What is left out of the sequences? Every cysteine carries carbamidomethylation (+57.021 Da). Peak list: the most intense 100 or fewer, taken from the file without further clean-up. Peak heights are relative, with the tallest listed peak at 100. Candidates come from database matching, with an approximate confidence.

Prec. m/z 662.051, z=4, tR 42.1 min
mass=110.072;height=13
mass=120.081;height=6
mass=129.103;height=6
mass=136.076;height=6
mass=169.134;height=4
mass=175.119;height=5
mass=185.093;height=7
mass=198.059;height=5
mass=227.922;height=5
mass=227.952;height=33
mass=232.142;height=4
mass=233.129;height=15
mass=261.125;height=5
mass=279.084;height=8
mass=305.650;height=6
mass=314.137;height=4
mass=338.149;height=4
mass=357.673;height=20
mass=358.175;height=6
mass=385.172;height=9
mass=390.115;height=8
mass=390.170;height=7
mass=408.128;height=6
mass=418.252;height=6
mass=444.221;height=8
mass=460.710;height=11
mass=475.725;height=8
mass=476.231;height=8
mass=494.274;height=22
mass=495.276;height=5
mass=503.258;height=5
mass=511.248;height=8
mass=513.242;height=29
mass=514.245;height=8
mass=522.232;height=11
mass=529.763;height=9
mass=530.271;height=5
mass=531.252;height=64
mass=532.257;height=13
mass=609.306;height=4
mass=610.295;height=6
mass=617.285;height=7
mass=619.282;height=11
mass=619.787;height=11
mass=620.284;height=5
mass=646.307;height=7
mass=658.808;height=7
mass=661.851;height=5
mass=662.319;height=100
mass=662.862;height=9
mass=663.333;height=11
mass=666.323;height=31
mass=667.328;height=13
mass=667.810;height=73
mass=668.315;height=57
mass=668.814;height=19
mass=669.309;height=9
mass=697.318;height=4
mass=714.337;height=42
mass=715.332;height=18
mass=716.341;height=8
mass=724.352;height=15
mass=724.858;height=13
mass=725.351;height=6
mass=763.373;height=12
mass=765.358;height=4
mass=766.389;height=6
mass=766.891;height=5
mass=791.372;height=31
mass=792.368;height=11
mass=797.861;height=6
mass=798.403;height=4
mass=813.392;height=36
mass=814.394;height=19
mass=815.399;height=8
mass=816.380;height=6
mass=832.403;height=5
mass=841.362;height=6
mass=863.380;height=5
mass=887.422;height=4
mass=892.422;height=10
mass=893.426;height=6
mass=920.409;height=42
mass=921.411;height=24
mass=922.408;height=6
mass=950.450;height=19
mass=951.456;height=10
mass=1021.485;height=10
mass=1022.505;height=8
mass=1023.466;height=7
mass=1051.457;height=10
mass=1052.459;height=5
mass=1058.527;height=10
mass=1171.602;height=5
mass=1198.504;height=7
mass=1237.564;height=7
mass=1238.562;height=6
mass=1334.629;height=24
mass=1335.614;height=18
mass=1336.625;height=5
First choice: RDTASPYEMM(ox)LPSEAHFGDYVGR
Confidence in the match: 98%
Modified residues: oxidation on M10
Bond coverage: 16 of 22
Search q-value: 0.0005
Precursor neutral mass: 2644.175 Da
Identified fragments: 110.07 imm. H, 120.08 imm. F, 136.08 imm. Y, 175.12 y_1, 185.09 int(SP), 232.14 y_2, 233.13 int(PY-CO), 261.13 int(PY), 279.08 int(MM(ox)), 305.65 b_6-H2O++, 314.14 int(PSE), 338.15 int(EAH), 385.17 int(PSEA), 390.12 int(EMM(ox)-H2O), 390.17 int(PYE), 408.13 int(EMM(ox)), 444.22 b_4, 460.71 b_8++, 475.73 y_8++, 476.23 y_8++ iso1, 494.27 y_4, 495.28 y_4 iso1, 503.26 a_5, 511.25 y_9++, 513.24 b_5-H2O, 514.25 b_5-H2O iso1, 522.23 int(PSEAH), 531.25 b_5, 532.26 b_5 iso1, 609.31 y_5, 610.30 b_6-H2O, 619.28 y_11++, 619.79 y_11++ iso1, 620.28 y_11++ iso2, 658.81 y_12-H2O++, 666.32 y_6, 667.33 y_6 iso1, 667.81 y_12++, 668.32 y_12++ iso1, 668.81 y_12++ iso2, 724.35 y_13++, 724.86 y_13++ iso1, 763.37 a_7, 791.37 b_7, 792.37 b_7 iso1, 797.86 y_14++, 813.39 y_7, 814.39 y_7 iso1, 815.40 y_7 iso2, 863.38 y_15++, 892.42 a_8, 893.43 a_8 iso1, 920.41 b_8, 921.41 b_8 iso1, 922.41 b_8 iso2, 950.45 y_8, 951.46 y_8 iso1, 1021.49 y_9, 1051.46 b_9, 1052.46 b_9 iso1, 1198.50 b_10, 1237.56 y_11, 1238.56 y_11 iso1, 1334.63 y_12

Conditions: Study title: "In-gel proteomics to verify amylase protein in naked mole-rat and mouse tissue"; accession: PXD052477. Species in the dataset: Mus musculus and Heterocephalus glaber. Conditions of this sample: extract: in-gel tryptic digest. Cleavage enzyme: trypsin. Note that the data were acquired on Orbitrap Exploris 480 with HCD fragmentation.